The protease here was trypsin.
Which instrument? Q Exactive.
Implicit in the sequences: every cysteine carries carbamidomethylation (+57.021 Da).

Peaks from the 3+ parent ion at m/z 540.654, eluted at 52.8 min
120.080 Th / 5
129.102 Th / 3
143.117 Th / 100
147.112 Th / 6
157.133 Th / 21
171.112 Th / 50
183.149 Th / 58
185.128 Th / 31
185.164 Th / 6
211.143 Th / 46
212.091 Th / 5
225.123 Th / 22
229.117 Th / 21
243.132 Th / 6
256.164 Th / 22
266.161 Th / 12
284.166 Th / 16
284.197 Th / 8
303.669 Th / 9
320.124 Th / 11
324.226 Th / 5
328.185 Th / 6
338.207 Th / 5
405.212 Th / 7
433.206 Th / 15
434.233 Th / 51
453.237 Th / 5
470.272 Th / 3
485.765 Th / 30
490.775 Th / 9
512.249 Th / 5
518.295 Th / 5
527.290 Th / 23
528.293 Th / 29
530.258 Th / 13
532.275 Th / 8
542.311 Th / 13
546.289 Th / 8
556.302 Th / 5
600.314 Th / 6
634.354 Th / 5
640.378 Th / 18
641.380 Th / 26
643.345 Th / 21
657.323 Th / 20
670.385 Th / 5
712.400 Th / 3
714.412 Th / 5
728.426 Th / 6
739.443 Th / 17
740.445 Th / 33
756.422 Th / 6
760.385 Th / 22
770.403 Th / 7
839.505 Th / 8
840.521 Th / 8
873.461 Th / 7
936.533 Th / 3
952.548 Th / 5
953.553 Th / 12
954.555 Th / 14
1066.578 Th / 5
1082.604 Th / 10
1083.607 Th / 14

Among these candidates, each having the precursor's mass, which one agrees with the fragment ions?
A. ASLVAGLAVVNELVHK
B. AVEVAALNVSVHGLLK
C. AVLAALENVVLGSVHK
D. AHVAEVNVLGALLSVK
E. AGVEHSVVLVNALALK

Best fit: C
Number of matched b and y ions: 2 for A, 2 for B, 9 for C, 1 for D and 1 for E.

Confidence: 99%
Interpreted peaks: {"y1": 147.112, "y2": 284.166, "y4": 470.272, "y5": 527.290, "y6": 640.378, "y7": 739.443, "y9": 952.548, "b2": 171.112, "b3": 284.197, "y1-18": 129.102, "y2-18": 266.161, "y4-17": 453.237, "b15-18^2": 728.426, "a2": 143.117, "LAA internal": 256.164}